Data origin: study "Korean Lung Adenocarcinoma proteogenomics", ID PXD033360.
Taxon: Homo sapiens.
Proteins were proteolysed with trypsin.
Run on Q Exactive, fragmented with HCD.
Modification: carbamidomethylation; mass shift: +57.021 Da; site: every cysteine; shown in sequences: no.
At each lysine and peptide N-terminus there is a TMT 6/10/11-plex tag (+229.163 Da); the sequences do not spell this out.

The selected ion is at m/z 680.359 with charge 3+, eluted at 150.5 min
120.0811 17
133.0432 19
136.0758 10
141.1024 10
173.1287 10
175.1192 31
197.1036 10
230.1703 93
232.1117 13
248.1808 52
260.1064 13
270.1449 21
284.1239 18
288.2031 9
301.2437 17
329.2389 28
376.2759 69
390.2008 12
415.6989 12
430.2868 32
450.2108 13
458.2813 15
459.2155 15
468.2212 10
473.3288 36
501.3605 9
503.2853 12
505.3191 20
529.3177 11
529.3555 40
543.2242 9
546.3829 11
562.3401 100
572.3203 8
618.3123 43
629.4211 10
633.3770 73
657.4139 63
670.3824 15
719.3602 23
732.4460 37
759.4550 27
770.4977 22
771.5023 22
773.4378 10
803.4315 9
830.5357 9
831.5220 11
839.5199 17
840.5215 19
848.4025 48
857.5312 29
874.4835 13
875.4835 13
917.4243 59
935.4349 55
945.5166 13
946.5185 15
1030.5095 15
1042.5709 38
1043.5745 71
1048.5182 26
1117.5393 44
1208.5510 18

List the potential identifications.
CIDTESLCVVAGEK
Confidence: 99%

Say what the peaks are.
- 133.0432: imm C(cam)
- 230.1703: whole tag
- 376.2759: y1
- 390.2008: b1
- 503.2853: b2
- 505.3191: y2
- 562.3401: y3
- 618.3123: b3
- 633.3770: y4
- 719.3602: b4
- 732.4460: y5
- 831.5220: y6
- 848.4025: b5
- 917.4243: b6-H2O
- 935.4349: b6
- 1030.5095: b7-H2O
- 1048.5182: b7
- 1208.5510: b8
Probable second peptide in the scan: VTVQLSHPADMQLVLR, 3+, precursor 679.39. Ions: y1 175.1192, y2 288.2031, b2 430.2868, b3 529.3555, b4 657.4139, y6 759.4550, b5 770.4977, b6 857.5312, y7 874.4835, y8 945.5166, y9 1042.5709